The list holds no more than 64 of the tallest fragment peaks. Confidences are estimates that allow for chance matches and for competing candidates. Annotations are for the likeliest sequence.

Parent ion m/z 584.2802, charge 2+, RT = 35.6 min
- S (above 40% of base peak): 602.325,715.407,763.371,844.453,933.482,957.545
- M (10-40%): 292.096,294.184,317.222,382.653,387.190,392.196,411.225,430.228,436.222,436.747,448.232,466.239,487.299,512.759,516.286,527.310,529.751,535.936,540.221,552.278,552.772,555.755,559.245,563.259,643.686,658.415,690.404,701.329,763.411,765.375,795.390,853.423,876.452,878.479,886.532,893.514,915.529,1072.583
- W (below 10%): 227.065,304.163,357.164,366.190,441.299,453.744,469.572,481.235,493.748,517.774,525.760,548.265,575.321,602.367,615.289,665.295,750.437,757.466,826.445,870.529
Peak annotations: 448.232: y3 | 563.259: y4 | 763.371: y6 | 876.452: y7 | 933.482: y8 | 292.096: b3 | 430.228: y3-18 | 552.278: precursor-64^2+
Putative peptide: SM(+15.99)GLSLDWSR (99%)
PTMs: oxidation on M2; Formula: C49H78N14O17S; Theoretical neutral mass: 1166.5390 Da; Precursor mass error: +5.9 ppm; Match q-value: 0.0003; Protein: Leucine--tRNA ligase (leuS, Q57B80); Neutral mass: 1166.546 Da

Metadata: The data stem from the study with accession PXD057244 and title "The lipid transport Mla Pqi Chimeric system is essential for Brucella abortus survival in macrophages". The sample comes from Brucella abortus. Sample conditions: material: cell lysate; extract: Strep-tag affinity pull-down of MpcA (MagStrep XT beads). The enzyme used for digestion was trypsin. The data come from timsTOF Pro.